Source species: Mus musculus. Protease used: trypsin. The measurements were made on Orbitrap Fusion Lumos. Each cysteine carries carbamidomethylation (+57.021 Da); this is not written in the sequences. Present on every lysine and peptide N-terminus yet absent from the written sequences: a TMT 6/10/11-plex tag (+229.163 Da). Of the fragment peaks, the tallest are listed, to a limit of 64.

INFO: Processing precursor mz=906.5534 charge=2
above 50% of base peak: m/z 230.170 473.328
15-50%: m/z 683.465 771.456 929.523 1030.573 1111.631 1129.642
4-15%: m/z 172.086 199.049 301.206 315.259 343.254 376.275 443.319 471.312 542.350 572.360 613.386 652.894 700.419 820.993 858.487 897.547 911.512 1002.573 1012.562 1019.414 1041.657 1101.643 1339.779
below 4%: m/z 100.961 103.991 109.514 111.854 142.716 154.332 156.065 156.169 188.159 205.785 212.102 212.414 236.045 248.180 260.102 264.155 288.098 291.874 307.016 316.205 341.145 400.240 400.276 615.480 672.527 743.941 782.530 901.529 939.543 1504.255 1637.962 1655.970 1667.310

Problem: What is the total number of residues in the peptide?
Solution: The peptide is 13 residues long.

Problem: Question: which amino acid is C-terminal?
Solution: That is lysine (K).

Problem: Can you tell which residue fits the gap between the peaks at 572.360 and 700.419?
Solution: The two peaks differ by 128.059; this matches glutamine (Q), residue mass 128.059.

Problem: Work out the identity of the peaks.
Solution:
376.275	y1+
473.328	y2+
683.465	y4+
782.530	y5+
1041.657	y8+
343.254	b1+
471.312	b2+
572.360	b3+
700.419	b4+
771.456	b5+
858.487	b6+
929.523	b7+
1030.573	b8+
1129.642	b9+
1339.779	b11+
911.512	b7-H2O+
1012.562	b8-H2O+
1111.631	b9-H2O+
315.259	a1+
443.319	a2+
901.529	a7+
1002.573	a8+
1101.643	a9+
897.547	precursor-H2O++
230.170	cleaved tag

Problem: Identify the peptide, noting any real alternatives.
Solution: LQTQASATVPIPK
Confidence in the match: confident

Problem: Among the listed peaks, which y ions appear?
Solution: y1, y2, y4, y5 and y8.

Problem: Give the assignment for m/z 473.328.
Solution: The signal at m/z 473.328 is annotated y2+: the last 2 residues (PK), charge 1+.

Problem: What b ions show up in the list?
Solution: b1, b2, b3, b4, b5, b6, b7, b8, b9 and b11.